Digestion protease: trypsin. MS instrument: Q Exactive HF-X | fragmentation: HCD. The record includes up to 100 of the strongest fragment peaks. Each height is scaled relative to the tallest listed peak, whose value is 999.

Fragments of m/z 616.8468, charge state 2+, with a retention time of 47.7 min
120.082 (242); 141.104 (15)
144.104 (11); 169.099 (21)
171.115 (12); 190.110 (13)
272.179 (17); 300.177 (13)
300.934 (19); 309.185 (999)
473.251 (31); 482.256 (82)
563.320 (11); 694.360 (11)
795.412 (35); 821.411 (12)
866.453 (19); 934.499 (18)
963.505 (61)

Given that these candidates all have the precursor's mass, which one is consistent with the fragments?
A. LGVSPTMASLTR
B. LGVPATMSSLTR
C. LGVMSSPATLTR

Selected: B, LGVPATMSSLTR. Matched b and y ions by option: 3 for A, 7 for B and 3 for C.

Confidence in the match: near certain
Ion assignments:
m/z 171.115: b2
m/z 473.251: y9-H2O(2+)
m/z 482.256: y9(2+)
m/z 563.320: y5
m/z 694.360: y6
m/z 795.412: y7
m/z 866.453: y8
m/z 963.505: y9